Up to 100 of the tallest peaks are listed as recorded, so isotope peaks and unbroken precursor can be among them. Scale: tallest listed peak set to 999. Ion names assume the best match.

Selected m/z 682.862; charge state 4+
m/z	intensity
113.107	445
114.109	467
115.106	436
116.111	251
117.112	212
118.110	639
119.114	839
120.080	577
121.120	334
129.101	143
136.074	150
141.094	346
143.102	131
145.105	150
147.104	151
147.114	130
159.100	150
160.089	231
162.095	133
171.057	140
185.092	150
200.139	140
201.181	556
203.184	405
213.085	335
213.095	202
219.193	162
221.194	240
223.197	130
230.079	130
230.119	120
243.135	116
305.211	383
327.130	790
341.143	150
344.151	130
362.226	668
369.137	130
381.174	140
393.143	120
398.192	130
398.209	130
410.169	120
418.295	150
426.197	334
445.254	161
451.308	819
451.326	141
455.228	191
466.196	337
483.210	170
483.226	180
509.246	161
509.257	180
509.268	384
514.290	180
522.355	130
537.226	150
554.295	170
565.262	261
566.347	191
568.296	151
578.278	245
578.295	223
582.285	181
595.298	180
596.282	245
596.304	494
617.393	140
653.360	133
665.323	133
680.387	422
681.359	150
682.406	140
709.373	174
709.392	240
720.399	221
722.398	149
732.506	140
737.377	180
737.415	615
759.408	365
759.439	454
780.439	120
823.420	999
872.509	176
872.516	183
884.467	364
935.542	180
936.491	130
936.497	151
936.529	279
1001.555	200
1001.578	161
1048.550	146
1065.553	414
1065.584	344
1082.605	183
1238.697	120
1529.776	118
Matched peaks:
| m/z | ion |
|---|---|
| 451.326 | y1 |
| 566.347 | y2 |
| 680.387 | y3 |
| 737.415 | y4 |
| 884.467 | y5 |
| 1082.605 | y7 |
| 1238.697 | y9 |
| 362.226 | b1 |
| 509.268 | b2 |
| 596.304 | b3 |
| 709.392 | b4 |
| 823.420 | b5 |
| 936.497 | b6 |
| 1065.553 | b7 |
| 1065.584 | y7-NH3 |
| 578.295 | b3-H2O |
| 872.509 | b6-CH4SO |
| 1001.555 | b7-CH4SO |
| 1529.776 | b12-H2O |
| 568.296 | a3 |
| 327.130 | int. PDN |
| 426.197 | int. PDNV |
| 582.285 | int. PDNVGV |
| 305.211 | cleaved tag |
| 113.107 | tag reporter |
| 114.109 | tag reporter |
| 115.106 | tag reporter |
| 116.111 | tag reporter |
| 117.112 | tag reporter |
| 118.110 | tag reporter |
| 119.114 | tag reporter |
| 121.120 | tag reporter |
Top candidate: [+304.2054]-GM[+15.9949]SLNLEPDNVGVVVFGNDK[+304.2054] (high, 99%)
Molecular formula: C105[13C]14H194N30[15N]2O38S; Intensity explained: 47%; Protein match: ATP synthase F(1) complex subunit alpha, mitochondrial (Atp5f1a, Q03265); Position in protein: 104-123; Species: Mus musculus; Measured neutral mass: 2727.419 Da

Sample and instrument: Source organism: Mus musculus. Cleaved with trypsin. What were the spectra measured on? TripleTOF 5600.